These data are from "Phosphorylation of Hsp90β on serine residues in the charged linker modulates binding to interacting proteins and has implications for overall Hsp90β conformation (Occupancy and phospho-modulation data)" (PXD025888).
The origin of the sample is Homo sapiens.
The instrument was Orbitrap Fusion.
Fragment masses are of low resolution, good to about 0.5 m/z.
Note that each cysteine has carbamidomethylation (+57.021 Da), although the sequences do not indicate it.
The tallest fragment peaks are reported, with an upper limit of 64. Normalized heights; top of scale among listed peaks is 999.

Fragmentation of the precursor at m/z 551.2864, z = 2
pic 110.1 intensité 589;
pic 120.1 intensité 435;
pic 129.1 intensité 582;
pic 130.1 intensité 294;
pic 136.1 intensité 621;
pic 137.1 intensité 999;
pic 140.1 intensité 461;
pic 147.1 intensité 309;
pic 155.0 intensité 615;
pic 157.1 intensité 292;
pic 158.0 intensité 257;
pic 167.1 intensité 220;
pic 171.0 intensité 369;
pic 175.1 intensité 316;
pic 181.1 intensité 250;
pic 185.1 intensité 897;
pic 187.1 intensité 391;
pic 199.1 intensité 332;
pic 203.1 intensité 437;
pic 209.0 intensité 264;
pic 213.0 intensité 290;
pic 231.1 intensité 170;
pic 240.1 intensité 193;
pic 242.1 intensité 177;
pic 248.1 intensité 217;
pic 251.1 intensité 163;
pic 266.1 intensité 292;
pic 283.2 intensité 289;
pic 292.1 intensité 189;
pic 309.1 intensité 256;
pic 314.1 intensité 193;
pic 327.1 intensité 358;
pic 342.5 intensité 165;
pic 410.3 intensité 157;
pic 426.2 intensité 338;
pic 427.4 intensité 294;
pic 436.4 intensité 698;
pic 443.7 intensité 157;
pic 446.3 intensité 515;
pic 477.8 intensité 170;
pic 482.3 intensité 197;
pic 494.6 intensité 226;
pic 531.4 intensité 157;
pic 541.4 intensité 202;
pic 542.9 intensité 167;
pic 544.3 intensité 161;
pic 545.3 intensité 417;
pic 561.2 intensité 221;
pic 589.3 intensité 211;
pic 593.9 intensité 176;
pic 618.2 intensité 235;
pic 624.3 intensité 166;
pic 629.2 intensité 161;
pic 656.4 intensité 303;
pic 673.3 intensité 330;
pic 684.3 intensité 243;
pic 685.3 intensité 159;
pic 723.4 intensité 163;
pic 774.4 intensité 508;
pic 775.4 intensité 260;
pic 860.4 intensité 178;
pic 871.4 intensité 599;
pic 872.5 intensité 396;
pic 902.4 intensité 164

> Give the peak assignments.
y1 +K(+8) 155.0, y2 +Q 283.2, y3 +Y 446.3, y4 +V 545.3, y5 +Q 673.3, y6 +T 774.4, y7 +P 871.4, y7²⁺ 436.4, b2 +ET 231.1, b6 656.4, y1-H2O 137.1, y2-NH3 266.1, b2-H2O 213.0, a2 203.1, imm. Y 136.1, y6 M+1 775.4, y7 M+1 872.5

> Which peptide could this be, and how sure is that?
* ETPTQVYQK(+8), probability 0.99

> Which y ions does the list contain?
y1, y2, y3, y4, y5, y6 and y7.

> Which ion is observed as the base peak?
m/z 137.1 is due to y1-H2O, that is, the last residue (K), charge 1+ after loss of water.

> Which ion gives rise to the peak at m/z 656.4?
Ion: b6. m/z: 656.4. Corresponds to the first 6 residues (ETPTQV), charge 1+.

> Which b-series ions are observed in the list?
b2 and b6.